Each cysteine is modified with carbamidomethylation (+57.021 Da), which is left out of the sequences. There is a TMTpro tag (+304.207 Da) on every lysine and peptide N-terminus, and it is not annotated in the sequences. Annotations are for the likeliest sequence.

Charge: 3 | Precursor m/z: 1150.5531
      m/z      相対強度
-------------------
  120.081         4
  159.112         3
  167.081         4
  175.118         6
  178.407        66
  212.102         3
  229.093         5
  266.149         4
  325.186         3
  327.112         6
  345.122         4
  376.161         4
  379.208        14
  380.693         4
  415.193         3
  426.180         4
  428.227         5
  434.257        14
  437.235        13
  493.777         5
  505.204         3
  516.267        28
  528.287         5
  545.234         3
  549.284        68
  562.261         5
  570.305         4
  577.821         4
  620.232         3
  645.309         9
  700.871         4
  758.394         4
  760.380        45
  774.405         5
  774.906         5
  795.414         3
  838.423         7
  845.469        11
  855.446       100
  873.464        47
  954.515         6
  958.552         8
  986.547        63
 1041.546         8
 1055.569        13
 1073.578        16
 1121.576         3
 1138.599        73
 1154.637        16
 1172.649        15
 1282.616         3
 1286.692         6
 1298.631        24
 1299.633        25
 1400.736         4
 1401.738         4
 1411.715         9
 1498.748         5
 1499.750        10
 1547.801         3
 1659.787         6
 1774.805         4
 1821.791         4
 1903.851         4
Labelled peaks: 175.118 -> y(1), 379.208 -> y(3), 516.267 -> y(4), 645.309 -> y(5), 758.394 -> y(6), 855.446 -> y(7), 428.227 -> y(7)++, 954.515 -> y(8), 1041.546 -> y(9), 1138.599 -> y(10), 1298.631 -> y(11), 1411.715 -> y(12), 1498.748 -> y(13), 434.257 -> b(1), 549.284 -> b(2), 760.380 -> b(4), 873.464 -> b(5), 986.547 -> b(6), 1073.578 -> b(7), 1172.649 -> b(8), 1286.692 -> b(9), 1400.736 -> b(10), 1547.801 -> b(11), 838.423 -> y(7)-NH3, 1121.576 -> y(10)-NH3, 1055.569 -> b(7)-H2O, 1154.637 -> b(8)-H2O, 845.469 -> a(5), 958.552 -> a(6), 212.102 -> internal PN, 229.093 -> internal NN, 325.186 -> internal PNL, 327.112 -> internal CPS-H2O, 345.122 -> internal CPS, 376.161 -> internal NNF, 415.193 -> internal SVNN, 505.204 -> internal NNFE, 120.081 -> Imm-F, 1299.633 -> y(11) 13C, 1401.738 -> b(10) 13C
Hits:
  EDPNLISVNNFEDCSLCPSVPIEHGFR 0.99
Modifications: only the fixed ones | Elemental formula: C143[13C]7H230N38[15N]2O49S2 | Theoretical neutral mass: 3448.6352 Da | Intensity explained: 80% | Cleavages seen: 22 of 26 | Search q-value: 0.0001 | From protein: Protein TASOR (TASOR, Q9UK61) | Location: 873-899 | Species: Homo sapiens

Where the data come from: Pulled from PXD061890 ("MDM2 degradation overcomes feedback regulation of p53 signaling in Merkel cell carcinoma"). The sample derives from Homo sapiens. The enzyme used for digestion was trypsin. Instrument: Orbitrap Fusion Lumos (fragmentation by HCD).